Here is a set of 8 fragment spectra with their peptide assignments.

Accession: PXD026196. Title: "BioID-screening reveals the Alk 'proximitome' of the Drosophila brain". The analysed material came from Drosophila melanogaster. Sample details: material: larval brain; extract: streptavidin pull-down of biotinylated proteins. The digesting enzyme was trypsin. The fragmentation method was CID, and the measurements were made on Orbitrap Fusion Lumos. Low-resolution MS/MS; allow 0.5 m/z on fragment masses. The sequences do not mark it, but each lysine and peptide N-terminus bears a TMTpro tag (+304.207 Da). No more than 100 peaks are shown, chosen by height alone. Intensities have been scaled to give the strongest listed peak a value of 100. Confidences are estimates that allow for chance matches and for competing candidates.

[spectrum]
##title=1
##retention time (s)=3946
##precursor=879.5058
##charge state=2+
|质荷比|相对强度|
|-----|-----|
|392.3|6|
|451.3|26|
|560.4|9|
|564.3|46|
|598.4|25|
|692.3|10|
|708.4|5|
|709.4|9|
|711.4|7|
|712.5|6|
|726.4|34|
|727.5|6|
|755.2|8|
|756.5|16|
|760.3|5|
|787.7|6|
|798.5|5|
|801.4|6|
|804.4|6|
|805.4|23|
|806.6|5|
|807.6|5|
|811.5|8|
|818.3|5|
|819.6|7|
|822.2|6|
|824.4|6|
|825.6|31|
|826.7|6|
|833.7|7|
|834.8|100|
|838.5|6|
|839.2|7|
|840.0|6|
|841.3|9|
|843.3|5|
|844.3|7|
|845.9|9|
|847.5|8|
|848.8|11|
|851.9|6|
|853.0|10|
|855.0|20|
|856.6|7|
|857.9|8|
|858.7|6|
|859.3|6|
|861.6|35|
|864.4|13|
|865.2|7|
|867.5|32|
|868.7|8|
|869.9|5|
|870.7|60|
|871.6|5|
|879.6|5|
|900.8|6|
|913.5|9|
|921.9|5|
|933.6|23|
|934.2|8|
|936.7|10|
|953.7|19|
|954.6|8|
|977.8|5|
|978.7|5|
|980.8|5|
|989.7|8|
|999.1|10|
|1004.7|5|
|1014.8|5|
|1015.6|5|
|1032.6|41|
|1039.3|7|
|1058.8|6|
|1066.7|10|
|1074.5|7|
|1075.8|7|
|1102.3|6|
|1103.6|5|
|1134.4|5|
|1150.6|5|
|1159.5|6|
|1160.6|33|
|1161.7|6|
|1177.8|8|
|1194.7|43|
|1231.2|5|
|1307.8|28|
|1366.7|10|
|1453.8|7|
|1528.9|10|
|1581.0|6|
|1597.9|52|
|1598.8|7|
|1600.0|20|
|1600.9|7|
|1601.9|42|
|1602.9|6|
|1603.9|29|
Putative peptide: SGDQLQVQFK
Confidence: almost certain
PTMs: only the fixed ones
Precursor mass error: +0.1 ppm
Explained peaks: 870.7 is prec-H2O 2+; 564.3 is b3; 1194.7 is y7; 1032.6 is b7; 726.4 is y3; 1160.6 is b8; 825.6 is y4; 1307.8 is b9; 451.3 is y1; 598.4 is y2; 933.6 is b6; 805.4 is b5; 953.7 is y5; 1366.7 is y9; 1066.7 is y6; 692.3 is b4; 936.7 is y5-NH3; 709.4 is y3-NH3; 1177.8 is y7-NH3; 954.6 is y5 iso1; 826.7 is y4 iso1; 727.5 is y3 iso1; 1161.7 is b8 iso1; 392.3 is b1; 708.4 is y3-H2O; 1015.6 is b7-NH3; 806.6 is b5 iso1

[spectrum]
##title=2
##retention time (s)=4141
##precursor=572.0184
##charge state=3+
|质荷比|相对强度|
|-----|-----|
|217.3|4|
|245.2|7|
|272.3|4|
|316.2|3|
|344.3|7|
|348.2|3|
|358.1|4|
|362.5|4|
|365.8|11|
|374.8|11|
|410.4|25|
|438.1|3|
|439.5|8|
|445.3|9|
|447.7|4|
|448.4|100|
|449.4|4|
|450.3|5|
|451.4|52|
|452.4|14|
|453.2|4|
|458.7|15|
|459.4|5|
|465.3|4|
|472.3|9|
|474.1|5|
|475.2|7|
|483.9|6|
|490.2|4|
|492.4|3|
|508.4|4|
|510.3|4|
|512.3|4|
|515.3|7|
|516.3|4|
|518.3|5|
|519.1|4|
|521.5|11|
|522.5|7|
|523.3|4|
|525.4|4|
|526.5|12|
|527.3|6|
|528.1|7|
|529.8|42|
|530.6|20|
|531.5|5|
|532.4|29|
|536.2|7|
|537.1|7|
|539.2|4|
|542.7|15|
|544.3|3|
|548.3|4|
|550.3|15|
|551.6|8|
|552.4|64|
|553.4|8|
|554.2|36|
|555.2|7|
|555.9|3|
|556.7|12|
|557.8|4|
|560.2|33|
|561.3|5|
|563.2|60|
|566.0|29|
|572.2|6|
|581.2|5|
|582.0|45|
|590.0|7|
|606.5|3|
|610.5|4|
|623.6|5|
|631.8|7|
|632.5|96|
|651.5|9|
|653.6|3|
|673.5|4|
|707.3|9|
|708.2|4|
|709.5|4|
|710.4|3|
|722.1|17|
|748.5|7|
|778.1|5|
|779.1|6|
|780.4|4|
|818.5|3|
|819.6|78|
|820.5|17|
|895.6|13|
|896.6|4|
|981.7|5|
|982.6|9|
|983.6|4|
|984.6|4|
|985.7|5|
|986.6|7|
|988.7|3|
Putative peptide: AVTTAAPFVTK
Confidence: almost certain
PTMs: only the fixed ones
Precursor mass error: +0.7 ppm
Explained peaks: 448.4 is y5 2+; 632.5 is b10 2+; 819.6 is b6; 552.4 is y2; 451.4 is y1; 582.0 is b9 2+; 566.0 is prec-H2O 3+; 532.4 is b8 2+; 410.4 is b6 2+; 820.5 is b6 iso1; 458.7 is b7 2+; 452.4 is y1 iso1; 895.6 is y5; 365.8 is b5-H2O 2+; 374.8 is b5 2+; 651.5 is y3; 553.4 is y2 iso1; 748.5 is b5; 896.6 is y5 iso1

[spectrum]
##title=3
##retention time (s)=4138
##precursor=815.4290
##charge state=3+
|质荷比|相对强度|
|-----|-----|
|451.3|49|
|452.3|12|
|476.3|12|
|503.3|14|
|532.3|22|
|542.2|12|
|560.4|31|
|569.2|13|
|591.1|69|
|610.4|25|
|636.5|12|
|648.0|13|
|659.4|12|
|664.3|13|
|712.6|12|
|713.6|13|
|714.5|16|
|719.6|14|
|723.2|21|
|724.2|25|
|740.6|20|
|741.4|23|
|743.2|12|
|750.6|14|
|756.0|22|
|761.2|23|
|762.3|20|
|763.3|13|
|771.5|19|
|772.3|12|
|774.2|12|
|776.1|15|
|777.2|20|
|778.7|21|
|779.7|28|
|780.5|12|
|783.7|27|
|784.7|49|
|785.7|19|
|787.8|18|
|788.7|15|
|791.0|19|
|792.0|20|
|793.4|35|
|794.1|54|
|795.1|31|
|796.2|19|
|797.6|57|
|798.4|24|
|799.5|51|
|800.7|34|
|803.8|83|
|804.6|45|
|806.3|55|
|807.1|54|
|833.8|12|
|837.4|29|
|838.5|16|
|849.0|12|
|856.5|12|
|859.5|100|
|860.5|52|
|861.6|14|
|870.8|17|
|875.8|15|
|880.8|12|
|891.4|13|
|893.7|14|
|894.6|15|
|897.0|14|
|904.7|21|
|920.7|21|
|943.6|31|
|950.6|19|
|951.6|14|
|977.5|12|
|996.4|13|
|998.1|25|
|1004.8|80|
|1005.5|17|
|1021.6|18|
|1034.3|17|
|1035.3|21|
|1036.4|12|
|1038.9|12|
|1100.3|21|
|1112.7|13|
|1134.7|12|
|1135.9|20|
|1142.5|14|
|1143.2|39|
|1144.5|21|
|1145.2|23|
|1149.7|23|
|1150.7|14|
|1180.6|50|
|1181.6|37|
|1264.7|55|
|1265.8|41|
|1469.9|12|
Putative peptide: AAYLNLAQDPSHPAMSLNAR
Confidence: almost certain
PTMs: only the fixed ones
Precursor mass error: +2.0 ppm
Explained peaks: 859.5 is y8; 591.1 is y11 2+; 1264.7 is b9; 860.5 is y8 iso1; 1180.6 is y11; 1265.8 is b9 iso1; 1181.6 is y11 iso1; 793.4 is b12 2+; 560.4 is y5; 837.4 is b5; 610.4 is b3; 1149.7 is b8; 1100.3 is b18 2+; 1035.3 is y19 2+; 1135.9 is b19 2+; 950.6 is b6; 1021.6 is b7; 838.5 is b5 iso1; 951.6 is b6 iso1; 1150.7 is b8 iso1; 996.4 is y9; 712.6 is y13 2+

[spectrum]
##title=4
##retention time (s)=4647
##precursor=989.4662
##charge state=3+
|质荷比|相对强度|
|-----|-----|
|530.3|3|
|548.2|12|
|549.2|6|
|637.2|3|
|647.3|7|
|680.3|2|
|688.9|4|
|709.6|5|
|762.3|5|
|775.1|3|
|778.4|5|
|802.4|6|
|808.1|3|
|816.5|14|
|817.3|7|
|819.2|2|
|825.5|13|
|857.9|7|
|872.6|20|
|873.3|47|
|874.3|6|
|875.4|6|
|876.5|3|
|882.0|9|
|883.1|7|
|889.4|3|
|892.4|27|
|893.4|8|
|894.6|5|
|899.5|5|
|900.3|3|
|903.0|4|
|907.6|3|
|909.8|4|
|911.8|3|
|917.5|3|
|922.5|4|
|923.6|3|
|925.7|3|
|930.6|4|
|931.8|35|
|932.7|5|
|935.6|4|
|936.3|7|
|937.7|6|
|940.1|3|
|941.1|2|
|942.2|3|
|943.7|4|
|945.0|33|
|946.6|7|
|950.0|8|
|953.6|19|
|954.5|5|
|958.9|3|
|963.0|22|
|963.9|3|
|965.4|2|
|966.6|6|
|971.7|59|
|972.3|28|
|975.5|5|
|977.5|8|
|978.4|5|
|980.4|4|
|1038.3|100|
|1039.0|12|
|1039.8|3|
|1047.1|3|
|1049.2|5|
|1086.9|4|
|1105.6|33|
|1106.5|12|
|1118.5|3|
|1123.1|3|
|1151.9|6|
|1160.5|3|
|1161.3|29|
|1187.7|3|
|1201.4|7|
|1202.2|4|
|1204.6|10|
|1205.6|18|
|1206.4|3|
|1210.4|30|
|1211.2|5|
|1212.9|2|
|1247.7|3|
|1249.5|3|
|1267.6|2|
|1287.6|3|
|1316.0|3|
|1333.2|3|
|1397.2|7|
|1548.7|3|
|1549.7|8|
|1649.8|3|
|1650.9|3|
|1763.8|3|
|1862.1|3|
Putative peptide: DQDVLNEEEGDTLVNVNMVDEER
Confidence: almost certain
PTMs: only the fixed ones
Precursor mass error: -0.5 ppm
Explained peaks: 1038.3 is b16 2+; 971.7 is b6-H2O; 873.3 is b13-H2O 2+; 931.8 is b14 2+; 1105.6 is y9; 1210.4 is b19 2+ or y21 2+; 892.4 is y7; 816.5 is b12-H2O 2+; 825.5 is b12 2+; 548.2 is y4; 1106.5 is y9 iso1; 1204.6 is y10; 882.0 is b13 2+; 893.4 is y7 iso1; 647.3 is y5; 762.3 is b4; 778.4 is y6; 1650.9 is b12 iso1; 1649.8 is b12; 1548.7 is b11; 1247.7 is b8; 1267.6 is b20 2+

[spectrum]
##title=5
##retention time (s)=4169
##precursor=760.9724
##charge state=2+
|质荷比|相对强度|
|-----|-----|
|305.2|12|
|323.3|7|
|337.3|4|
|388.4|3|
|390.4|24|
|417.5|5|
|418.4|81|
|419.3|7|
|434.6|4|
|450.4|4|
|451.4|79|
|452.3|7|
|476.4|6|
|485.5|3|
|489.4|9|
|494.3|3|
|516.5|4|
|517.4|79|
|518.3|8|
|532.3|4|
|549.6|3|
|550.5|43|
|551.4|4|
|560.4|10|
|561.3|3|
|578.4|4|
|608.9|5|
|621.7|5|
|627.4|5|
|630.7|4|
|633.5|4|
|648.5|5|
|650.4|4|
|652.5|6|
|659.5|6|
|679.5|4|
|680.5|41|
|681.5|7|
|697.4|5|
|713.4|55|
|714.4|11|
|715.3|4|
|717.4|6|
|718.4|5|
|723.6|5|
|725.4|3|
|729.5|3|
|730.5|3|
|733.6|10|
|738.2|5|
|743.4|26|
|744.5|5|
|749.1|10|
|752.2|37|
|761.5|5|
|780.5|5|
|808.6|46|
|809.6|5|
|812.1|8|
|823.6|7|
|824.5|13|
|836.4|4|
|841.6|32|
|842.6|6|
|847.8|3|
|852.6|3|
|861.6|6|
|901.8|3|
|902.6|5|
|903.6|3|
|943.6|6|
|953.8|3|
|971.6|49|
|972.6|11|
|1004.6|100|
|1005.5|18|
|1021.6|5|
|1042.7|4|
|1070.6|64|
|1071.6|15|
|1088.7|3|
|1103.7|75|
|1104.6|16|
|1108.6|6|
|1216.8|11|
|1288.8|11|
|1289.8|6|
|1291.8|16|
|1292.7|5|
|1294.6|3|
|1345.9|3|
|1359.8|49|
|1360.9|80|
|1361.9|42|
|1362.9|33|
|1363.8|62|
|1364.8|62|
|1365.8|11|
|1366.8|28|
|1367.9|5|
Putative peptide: LVYQYVK
Confidence: almost certain
PTMs: only the fixed ones
Precursor mass error: +2.8 ppm
Explained peaks: 1004.6 is y5; 418.4 is b1; 451.4 is y1; 517.4 is b2; 1103.7 is y6; 1070.6 is b6; 713.4 is y3; 971.6 is b5; 808.6 is b4; 550.5 is y2; 680.5 is b3; 752.2 is prec-H2O 2+; 841.6 is y4; 390.4 is a1; 1005.5 is y5 iso1; 1104.6 is y6 iso1; 1071.6 is b6 iso1; 824.5 is y4-NH3; 714.4 is y3 iso1; 972.6 is b5 iso1; 489.4 is a2; 518.3 is b2 iso1; 823.6 is y4-H2O; 681.5 is b3 iso1; 419.3 is b1 iso1; 452.3 is y1 iso1; 652.5 is a3; 842.6 is y4 iso1; 943.6 is a5; 809.6 is b4 iso1; 551.4 is y2 iso1; 1042.7 is a6

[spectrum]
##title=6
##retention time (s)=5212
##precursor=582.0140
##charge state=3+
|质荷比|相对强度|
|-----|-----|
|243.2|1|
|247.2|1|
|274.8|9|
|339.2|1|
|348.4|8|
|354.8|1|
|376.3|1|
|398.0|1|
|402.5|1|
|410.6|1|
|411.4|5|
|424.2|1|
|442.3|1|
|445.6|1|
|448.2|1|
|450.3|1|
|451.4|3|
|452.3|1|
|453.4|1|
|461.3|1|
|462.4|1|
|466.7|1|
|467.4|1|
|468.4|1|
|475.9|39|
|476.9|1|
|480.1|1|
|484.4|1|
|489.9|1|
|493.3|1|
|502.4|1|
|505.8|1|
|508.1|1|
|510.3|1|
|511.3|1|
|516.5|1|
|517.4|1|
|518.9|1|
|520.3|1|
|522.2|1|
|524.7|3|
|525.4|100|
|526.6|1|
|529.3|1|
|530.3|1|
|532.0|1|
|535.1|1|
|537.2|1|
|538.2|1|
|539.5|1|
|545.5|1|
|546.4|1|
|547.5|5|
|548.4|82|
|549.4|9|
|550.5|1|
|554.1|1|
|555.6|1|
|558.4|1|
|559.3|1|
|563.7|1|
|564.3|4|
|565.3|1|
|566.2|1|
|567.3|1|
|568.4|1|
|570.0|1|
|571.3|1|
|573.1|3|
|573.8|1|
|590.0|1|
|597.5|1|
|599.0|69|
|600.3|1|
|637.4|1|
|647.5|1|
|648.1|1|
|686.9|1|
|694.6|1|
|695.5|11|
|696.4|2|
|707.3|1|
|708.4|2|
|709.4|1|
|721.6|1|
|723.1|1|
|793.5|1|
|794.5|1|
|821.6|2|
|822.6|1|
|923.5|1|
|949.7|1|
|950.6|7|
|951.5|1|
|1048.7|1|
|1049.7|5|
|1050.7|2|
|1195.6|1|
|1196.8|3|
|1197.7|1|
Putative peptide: FANALEVFPK
Confidence: almost certain
PTMs: only the fixed ones
Precursor mass error: -0.8 ppm
Explained peaks: 525.4 is b7 2+; 548.4 is y2; 599.0 is b8 2+; 475.9 is b6 2+; 695.5 is y3; 274.8 is y2 2+; 549.4 is y2 iso1; 348.4 is y3 2+; 950.6 is b6; 1049.7 is b7; 411.4 is b5 2+; 1196.8 is b8; 451.4 is y1; 696.4 is y3 iso1; 1050.7 is b7 iso1; 951.5 is b6 iso1; 1197.7 is b8 iso1

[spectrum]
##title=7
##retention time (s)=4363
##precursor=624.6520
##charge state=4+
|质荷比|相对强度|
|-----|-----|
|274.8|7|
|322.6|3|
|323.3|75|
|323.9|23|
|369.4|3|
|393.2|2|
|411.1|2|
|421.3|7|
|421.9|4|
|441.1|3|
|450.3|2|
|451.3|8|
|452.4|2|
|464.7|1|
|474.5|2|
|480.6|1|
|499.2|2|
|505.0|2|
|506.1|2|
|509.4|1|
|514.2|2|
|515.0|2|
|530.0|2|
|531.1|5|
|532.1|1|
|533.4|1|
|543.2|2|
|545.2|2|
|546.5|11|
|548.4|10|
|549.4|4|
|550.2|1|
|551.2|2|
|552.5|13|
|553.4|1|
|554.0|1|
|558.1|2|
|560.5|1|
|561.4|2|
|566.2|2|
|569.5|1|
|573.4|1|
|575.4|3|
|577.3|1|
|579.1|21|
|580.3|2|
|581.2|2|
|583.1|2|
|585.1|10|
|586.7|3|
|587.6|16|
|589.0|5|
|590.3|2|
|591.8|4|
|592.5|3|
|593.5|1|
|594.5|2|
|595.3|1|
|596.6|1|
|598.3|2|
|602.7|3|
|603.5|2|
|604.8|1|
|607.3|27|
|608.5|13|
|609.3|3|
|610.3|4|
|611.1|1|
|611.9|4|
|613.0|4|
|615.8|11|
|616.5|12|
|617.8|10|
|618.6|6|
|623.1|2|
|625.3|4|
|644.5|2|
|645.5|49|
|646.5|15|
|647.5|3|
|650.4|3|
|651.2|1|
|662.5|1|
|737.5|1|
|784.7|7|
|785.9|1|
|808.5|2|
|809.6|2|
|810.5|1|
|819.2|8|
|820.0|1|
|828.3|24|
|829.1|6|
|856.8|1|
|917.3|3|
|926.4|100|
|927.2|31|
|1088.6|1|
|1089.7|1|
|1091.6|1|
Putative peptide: KPLILAPPESPVPPK
Confidence: almost certain
PTMs: only the fixed ones
Precursor mass error: +3.2 ppm
Explained peaks: 926.4 is b12 2+; 323.3 is y3 2+; 645.5 is y3; 828.3 is b10 2+; 587.6 is b5 2+; 646.5 is y3 iso1; 548.4 is y2; 451.3 is y1; 274.8 is y2 2+; 784.7 is b9 2+; 549.4 is y2 iso1; 369.4 is b1 2+; 452.4 is y1 iso1

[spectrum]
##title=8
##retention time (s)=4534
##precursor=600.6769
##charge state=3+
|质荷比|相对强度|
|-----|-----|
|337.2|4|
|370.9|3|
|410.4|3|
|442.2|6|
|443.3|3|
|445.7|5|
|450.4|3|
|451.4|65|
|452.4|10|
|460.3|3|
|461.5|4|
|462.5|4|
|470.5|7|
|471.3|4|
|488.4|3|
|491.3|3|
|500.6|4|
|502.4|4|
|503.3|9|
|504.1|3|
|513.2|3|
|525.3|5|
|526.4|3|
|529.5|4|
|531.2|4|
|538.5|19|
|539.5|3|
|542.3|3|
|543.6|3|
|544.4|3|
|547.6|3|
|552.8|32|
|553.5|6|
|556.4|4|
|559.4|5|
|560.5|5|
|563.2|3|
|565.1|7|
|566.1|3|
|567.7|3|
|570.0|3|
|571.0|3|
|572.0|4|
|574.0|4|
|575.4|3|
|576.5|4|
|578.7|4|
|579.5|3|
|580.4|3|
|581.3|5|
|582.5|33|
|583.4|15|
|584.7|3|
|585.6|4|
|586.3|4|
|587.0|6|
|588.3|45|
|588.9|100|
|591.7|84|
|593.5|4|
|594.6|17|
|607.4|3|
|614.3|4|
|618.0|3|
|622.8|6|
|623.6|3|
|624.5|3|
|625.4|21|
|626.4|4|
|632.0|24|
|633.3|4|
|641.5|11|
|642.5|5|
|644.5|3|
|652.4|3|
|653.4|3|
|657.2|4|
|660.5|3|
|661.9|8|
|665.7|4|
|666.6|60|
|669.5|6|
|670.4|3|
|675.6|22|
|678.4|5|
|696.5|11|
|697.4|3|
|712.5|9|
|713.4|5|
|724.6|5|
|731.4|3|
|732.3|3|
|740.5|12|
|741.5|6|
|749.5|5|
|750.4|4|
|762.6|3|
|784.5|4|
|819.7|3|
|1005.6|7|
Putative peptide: WSQLADVASSK
Confidence: highly likely
PTMs: only the fixed ones
Precursor mass error: +0.8 ppm
Explained peaks: 451.4 is y1; 666.6 is b10-H2O 2+; 588.3 is b8 2+; 552.8 is b7 2+; 632.0 is b9 2+; 675.6 is b10 2+; 625.4 is y3; 538.5 is y2; 594.6 is prec-H2O 3+; 696.5 is y4; 452.4 is y1 iso1; 503.3 is b6 2+; 1005.6 is b6; 626.4 is y3 iso1; 697.4 is y4 iso1; 539.5 is y2 iso1